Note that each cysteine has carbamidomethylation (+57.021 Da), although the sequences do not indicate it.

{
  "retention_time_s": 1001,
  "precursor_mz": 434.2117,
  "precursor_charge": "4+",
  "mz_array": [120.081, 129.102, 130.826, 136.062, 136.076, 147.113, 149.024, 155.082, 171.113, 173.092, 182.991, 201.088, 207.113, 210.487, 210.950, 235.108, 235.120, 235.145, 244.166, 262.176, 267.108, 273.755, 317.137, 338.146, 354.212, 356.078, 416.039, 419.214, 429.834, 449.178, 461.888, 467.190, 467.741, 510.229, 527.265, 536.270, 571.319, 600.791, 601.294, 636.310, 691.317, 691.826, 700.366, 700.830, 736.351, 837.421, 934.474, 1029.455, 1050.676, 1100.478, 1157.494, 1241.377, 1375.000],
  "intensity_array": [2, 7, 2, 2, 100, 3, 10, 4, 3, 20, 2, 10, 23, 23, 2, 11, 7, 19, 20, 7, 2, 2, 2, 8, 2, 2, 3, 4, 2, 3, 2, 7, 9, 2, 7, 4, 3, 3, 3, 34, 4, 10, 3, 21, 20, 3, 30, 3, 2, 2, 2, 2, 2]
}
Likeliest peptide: VYAEAEHPHEAQQPK
Reliability: very strong, 99%
Modified residues: none
Precursor mass error: +0.5 ppm
Matched intensity: 82%
Bonds covered: 11 of 14
Observed mass: 1732.818 Da
Residues the ladder does not order: V1-Y2, A11-Q13
Annotated peaks: y1 147.113 | y2 244.166 | y5 571.319 | y6 700.366 | y7 837.421 | y7^2+ 419.214 | y8 934.474 | y8^2+ 467.741 | y9^2+ 536.270 | y10^2+ 600.791 | y11^2+ 636.310 | y12^2+ 700.830 | y13^2+ 736.351 | y1-H2O 129.102 | y3-H2O 354.212 | y9-H2O^2+ 527.265 | y12-H2O^2+ 691.826 | a2 235.145 | internal-AE-CO 173.092 | internal-AE 201.088 | internal-YA-CO 207.113 | internal-YA 235.108 | internal-HP 235.120 | internal-EH 267.108 | internal-AEH 338.146 | internal-EAEH 467.190 | internal-PHEAQQ 691.317 | imm Y 136.076 | y10^2+ M+1 601.294

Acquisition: The origin of the sample is Cupriavidus necator H16. The sample: strain: H16 (DSM 428); genome: GCA_000009285.2; material: whole cells; setting: chemostat steady state; medium: minimal medium, ammonium limitation (fructose carbon source); dilution rate: 0.25 per hour. Peptides were generated by digestion with trypsin. Instrument = Q Exactive HF; fragmentation = HCD.